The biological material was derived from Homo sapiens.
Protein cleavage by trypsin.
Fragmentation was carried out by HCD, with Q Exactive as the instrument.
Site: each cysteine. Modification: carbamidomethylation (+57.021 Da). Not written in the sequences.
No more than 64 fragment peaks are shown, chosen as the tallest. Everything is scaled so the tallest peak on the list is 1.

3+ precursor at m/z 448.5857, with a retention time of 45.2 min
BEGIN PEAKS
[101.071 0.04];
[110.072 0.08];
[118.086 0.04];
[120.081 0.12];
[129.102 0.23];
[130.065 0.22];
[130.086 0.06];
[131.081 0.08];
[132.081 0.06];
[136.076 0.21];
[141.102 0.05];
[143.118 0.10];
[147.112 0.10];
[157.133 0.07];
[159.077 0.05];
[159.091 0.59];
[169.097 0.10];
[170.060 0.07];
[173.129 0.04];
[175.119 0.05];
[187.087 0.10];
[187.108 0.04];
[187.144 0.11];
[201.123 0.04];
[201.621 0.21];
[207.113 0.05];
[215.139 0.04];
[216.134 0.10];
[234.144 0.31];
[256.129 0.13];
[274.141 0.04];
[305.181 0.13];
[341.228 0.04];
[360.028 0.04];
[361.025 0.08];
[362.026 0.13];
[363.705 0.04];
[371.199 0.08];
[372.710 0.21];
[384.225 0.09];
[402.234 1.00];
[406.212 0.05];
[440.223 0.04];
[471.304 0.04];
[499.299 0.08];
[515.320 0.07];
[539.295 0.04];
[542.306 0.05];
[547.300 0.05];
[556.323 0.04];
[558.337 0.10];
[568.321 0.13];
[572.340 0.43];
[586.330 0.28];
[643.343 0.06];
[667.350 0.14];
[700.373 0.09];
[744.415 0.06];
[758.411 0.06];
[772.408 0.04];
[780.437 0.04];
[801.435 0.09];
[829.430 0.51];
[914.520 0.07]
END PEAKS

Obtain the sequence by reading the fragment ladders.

The precursor ion at m/z 448.5857 carries charge 3+, so its neutral mass is 1342.735 Da.

y ions, from the C-terminus, starting at water plus a proton (19.018):
y1 147.112: +128.094 = K
y2 234.144: +87.032 = S
y3 305.181: +71.037 = A
y4 402.234: +97.053 = P
y5 515.320: +113.086 = L/I
y6 572.340: +57.020 = G
y7 758.411: +186.071 = W
MH+ exceeds the last y ion by 585.33, corresponding to a gap, not read here

For the b series, read from the N-terminus and start from a proton (1.007):
b? 341.228: +340.221 = a gap, not read here
b? 499.299: +158.071 = a gap that fits A + S, or G + T (order open)
b? 586.330: +87.031 = S
b? 772.408: +186.078 = W
b? 829.430: +57.022 = G

Reading, N- to C-terminus: <gap 340.221><gap 158.071>SWGLPASK (unresolved stretches are given as masses). Leu and Ile weigh the same, so both are written L.

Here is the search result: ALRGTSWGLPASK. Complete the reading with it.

The gap of 340.221 is ALR, calculated 340.222.
The gap of 158.071 is GT, calculated 158.069.
Peptide mass: 1342.736 Da (calculated).

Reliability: confident, 99%
Peak labels: 147.11: y1, 234.14: y2, 305.18: y3, 402.23: y4, 201.62: y4^2+, 515.32: y5, 572.34: y6, 758.41: y7, 341.23: b3, 499.30: b5, 586.33: b6, 772.41: b7, 829.43: b8, 129.10: y1-18, 130.09: y1-17, 216.13: y2-18, 384.23: y4-18, 371.20: y7-17^2+, 568.32: b6-18, 406.21: b8-18^2+, 157.13: a2, 471.30: a5, 558.34: a6, 744.42: a7, 801.44: a8, 131.08: internal GT-28, 141.10: internal PA-28, 159.08: internal GT, 169.10: internal PA, 256.13: internal PAS, 159.09: Imm-W